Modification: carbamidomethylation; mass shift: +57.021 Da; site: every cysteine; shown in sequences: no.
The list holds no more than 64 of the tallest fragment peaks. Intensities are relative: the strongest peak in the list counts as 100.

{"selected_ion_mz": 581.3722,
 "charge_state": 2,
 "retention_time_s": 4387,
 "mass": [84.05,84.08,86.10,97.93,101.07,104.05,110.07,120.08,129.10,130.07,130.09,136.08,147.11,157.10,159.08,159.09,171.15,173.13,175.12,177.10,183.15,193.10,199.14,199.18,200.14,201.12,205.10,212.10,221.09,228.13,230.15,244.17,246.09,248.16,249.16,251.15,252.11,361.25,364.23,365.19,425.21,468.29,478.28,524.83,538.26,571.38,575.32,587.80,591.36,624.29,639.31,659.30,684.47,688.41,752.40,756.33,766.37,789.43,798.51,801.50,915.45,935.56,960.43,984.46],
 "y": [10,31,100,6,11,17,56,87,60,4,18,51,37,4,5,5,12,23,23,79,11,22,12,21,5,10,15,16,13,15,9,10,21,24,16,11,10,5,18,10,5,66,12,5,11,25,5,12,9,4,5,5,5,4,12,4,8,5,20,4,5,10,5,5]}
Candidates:
  ILHNIPLLTK: 0.99
PTMs: none; Monoisotopic mass: 1160.7281 Da; From protein: FAS1 domain-containing protein (NEMVEDRAFT_v1g957, A7SGF8); Position in protein: 206-215; Protein's organism: Nematostella vectensis; Order taken from the database: none
Peak identities: 84.08 (imm(K-NH3)), 86.10 (imm(L/I)), 110.07 (imm(H)), 129.10 (y1-H2O), 130.09 (y1-NH3), 147.11 (y1), 199.18 (a2), 230.15 (y2-H2O), 248.16 (y2), 361.25 (y3), 364.23 (b3), 365.19 (int(LHN)), 468.29 (y8 2+), 478.28 (b4), 524.83 (y9 2+), 571.38 (y5), 591.36 (b5), 684.47 (y6), 688.41 (b6), 798.51 (y7), 801.50 (b7)

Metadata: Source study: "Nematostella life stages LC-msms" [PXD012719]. Biological source: Nematostella vectensis. Enzyme used for proteolysis: trypsin. Instrument and fragmentation method: Q Exactive, HCD.